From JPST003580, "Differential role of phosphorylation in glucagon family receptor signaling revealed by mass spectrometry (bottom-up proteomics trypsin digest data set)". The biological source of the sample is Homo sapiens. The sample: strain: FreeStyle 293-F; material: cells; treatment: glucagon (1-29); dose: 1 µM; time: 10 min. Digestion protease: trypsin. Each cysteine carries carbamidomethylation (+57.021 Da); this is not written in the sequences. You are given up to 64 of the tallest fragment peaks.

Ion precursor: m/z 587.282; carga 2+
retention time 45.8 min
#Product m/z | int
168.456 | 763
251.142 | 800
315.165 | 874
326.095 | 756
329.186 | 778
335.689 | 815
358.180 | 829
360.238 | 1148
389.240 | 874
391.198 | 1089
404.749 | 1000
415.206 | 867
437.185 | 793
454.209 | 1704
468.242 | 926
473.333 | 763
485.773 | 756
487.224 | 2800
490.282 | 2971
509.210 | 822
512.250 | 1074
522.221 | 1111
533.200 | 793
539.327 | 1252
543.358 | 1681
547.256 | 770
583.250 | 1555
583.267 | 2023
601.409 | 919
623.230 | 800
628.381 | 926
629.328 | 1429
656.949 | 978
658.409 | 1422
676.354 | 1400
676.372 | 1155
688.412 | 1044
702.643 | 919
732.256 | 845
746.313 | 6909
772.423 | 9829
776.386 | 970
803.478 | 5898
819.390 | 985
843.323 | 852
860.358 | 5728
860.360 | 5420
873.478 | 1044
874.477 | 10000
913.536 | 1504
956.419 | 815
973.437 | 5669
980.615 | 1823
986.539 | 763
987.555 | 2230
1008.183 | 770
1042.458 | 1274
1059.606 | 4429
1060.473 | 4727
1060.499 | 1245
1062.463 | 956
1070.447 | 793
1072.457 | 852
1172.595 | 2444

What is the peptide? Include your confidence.
LSLNYECFK
Estimated confidence: confident

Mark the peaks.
{"int SLN": 315.165, "int LNY": 391.198, "y_3-NH3": 437.185, "y_3": 454.209, "y_7^2": 487.224, "y_8-NH3^2": 522.221, "y_4": 583.250, "y_5": 746.313, "y_6-NH3": 843.323, "y_6": 860.360, "y_7-NH3": 956.419, "y_7": 973.437, "y_8-H2O": 1042.458, "y_8": 1060.473}

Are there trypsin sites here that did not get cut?
The peptide contains none.